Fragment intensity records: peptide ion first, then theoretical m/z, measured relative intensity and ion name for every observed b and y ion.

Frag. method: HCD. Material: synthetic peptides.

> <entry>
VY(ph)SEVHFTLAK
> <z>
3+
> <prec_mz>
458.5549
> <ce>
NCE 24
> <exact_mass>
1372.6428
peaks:
147.113,54% "y1"
218.150,10% "y2"
331.234,2% "y3"
343.105,25% "b2"
358.708,20% "y6^2"
398.157,30% "b6^2"
408.242,24% "y7^2"
430.137,2% "b3"
432.282,9% "y4"
471.691,8% "b7^2"
516.280,44% "y9^2"
522.215,29% "b8^2"
559.180,20% "b4"
578.757,10% "b9^2"
579.350,35% "y5"
614.276,9% "b10^2"
637.794,100% "y10^2"
658.248,11% "b5"
795.307,4% "b6"
815.477,2% "y7"
1043.423,3% "b8"

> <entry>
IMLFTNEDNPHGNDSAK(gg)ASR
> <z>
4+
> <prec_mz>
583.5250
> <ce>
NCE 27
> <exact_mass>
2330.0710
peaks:
175.119,1% "y1"
245.132,67% "b2"
262.151,4% "y2"
288.167,6% "y4^2"
323.685,1% "y5^2"
333.188,11% "y3"
358.216,15% "b3"
367.201,5% "y6^2"
456.552,2% "y12^3"
494.894,1% "y13^3"
575.326,9% "y4"
575.923,9% "y15^3"
578.776,6% "y10^2"
609.605,30% "y16^3"
627.303,15% "y11^2"
646.363,4% "y5"
658.628,46% "y17^3"
684.324,13% "y12^2"
685.314,4% "b12^2"
690.650,43% "b18^3"
696.323,25% "y18^3"
740.003,6% "y19^3"
741.838,29% "y13^2"
742.335,18% "b13^2"
806.359,29% "y14^2"
863.380,57% "y15^2"
913.904,100% "y16^2"
987.438,30% "y17^2"
1019.486,6% "y9"
1043.980,2% "y18^2"
1253.598,3% "y11"

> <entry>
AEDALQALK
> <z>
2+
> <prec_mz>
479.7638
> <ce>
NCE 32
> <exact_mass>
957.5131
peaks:
147.113,15% "y1"
201.087,57% "b2"
260.197,10% "y2"
286.692,1% "y5^2"
316.114,23% "b3"
331.234,26% "y3"
387.151,4% "b4"
459.293,21% "y4"
572.377,24% "y5"
628.294,1% "b6"
643.414,26% "y6"
758.441,100% "y7"
887.483,8% "y8"

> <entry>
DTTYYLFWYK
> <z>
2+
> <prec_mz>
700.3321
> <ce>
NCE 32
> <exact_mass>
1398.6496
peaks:
147.113,31% "y1"
217.082,24% "b2"
310.176,52% "y2"
318.130,12% "b3"
481.193,5% "b4"
496.255,63% "y3"
643.324,62% "y4"
756.408,55% "y5"
919.471,100% "y6"
1082.535,47% "y7"
1183.582,25% "y8"

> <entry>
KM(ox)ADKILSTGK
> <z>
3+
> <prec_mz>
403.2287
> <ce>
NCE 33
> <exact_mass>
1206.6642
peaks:
147.113,26% "y1"
204.134,64% "y2"
253.153,1% "y5^2"
276.138,8% "b2"
305.182,49% "y3"
347.175,4% "b3"
352.194,8% "b6^2"
373.742,3% "y7^2"
392.214,100% "y4"
408.736,1% "b7^2"
431.256,2% "y8^2"
462.202,24% "b4"
466.774,3% "y9^2"
505.298,99% "y5"
540.292,4% "y10^2"
590.297,29% "b5"
618.382,24% "y6"
703.381,4% "b6"
746.477,3% "y7"
861.504,4% "y8"

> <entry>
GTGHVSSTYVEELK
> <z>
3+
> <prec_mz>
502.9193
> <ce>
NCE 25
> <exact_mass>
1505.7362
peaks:
147.113,6% "y1"
159.076,31% "b2"
216.098,2% "b3"
226.616,3% "b5^2"
259.645,47% "y4^2"
260.197,14% "y2"
270.132,10% "b6^2"
309.179,20% "y5^2"
313.648,10% "b7^2"
353.157,2% "b4"
364.172,7% "b8^2"
389.239,8% "y3"
390.711,22% "y6^2"
441.234,4% "y7^2"
445.704,9% "b9^2"
452.225,13% "b5"
495.238,4% "b10^2"
518.282,100% "y4"
539.257,16% "b6"
577.801,17% "y10^2"
617.350,100% "y5"
626.289,11% "b7"
646.330,3% "y11^2"
674.841,81% "y12^2"
725.365,55% "y13^2"
727.337,32% "b8"
780.414,42% "y6"
881.461,34% "y7"
890.400,19% "b9"
968.494,21% "y8"
989.469,3% "b10"
1055.526,5% "y9"
1154.594,2% "y10"

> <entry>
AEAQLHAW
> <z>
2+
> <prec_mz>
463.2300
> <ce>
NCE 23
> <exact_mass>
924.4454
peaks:
201.087,60% "b2"
205.097,6% "y1"
272.124,8% "b3"
276.134,4% "y2"
327.672,1% "y5^2"
361.185,2% "b7^2"
363.190,11% "y6^2"
400.183,3% "b4"
413.193,11% "y3"
427.711,5% "y7^2"
513.267,1% "b5"
526.277,15% "y4"
650.326,4% "b6"
654.336,14% "y5"
721.363,5% "b7"
725.373,100% "y6"
854.416,6% "y7"

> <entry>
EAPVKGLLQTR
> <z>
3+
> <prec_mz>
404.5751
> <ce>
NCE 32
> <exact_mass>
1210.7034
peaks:
175.119,23% "y1"
201.087,6% "b2"
202.616,2% "y3^2"
259.158,3% "y4^2"
276.167,37% "y2"
404.225,100% "y3"
408.259,40% "y7^2"
457.793,11% "y8^2"
506.319,15% "y9^2"
517.309,35% "y4"
630.393,8% "y5"
687.415,62% "y6"
815.510,38% "y7"
914.578,8% "y8"

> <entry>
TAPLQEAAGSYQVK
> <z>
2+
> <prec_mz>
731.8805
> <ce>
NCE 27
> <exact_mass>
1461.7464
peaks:
147.113,3% "y1"
173.092,4% "b2"
246.181,3% "y2"
270.145,3% "b3"
374.240,2% "y3"
383.229,2% "b4"
511.287,2% "b5"
537.303,2% "y4"
540.770,4% "y10^2"
597.312,1% "y11^2"
624.335,3% "y5"
640.330,2% "b6"
645.838,100% "y12^2"
681.357,16% "y6"
752.394,12% "y7"
823.431,12% "y8"
952.473,14% "y9"
1080.532,11% "y10"
1193.616,3% "y11"
1290.669,5% "y12"

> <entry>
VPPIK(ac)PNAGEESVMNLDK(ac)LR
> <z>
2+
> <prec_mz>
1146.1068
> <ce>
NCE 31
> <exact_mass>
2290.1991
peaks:
175.119,8% "y1"
197.128,41% "b2"
288.203,3% "y2"
294.181,21% "b3"
407.265,12% "b4"
458.309,40% "y3"
573.336,8% "y4"
577.371,68% "b5"
686.420,2% "y5"
800.462,8% "y6"
857.925,11% "y15^2"
859.504,3% "b8"
931.503,12% "y7"
942.978,9% "y16^2"
1030.571,2% "y8"
1048.046,10% "y18^2"
1096.573,100% "y19^2"
1117.603,17% "y9"
1246.646,10% "y10"
1375.689,3% "y11"
1432.710,21% "y12"
1503.747,11% "y13"
1617.790,7% "y14"
1714.843,91% "y15"
1884.948,5% "y16"

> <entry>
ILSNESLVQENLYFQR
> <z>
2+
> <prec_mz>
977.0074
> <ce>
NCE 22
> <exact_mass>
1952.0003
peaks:
175.119,20% "y1"
227.175,8% "b2"
303.178,20% "y2"
314.207,3% "b3"
428.250,3% "b4"
450.246,53% "y3"
557.293,20% "b5"
613.309,44% "y4"
644.325,15% "b6"
726.393,17% "y5"
757.409,19% "b7"
820.407,7% "y13^2"
840.436,39% "y6"
856.477,29% "b8"
863.923,34% "y14^2"
920.465,7% "y15^2"
969.479,46% "y7"
984.536,14% "b9"
1097.537,100% "y8"
1113.579,10% "b10"
1196.606,68% "y9"
1227.622,5% "b11"
1309.690,19% "y10"
1340.706,15% "b12"
1396.722,36% "y11"
1503.769,12% "b13"
1525.765,5% "y12"
1639.807,3% "y13"
1650.837,3% "b14"
1726.839,8% "y14"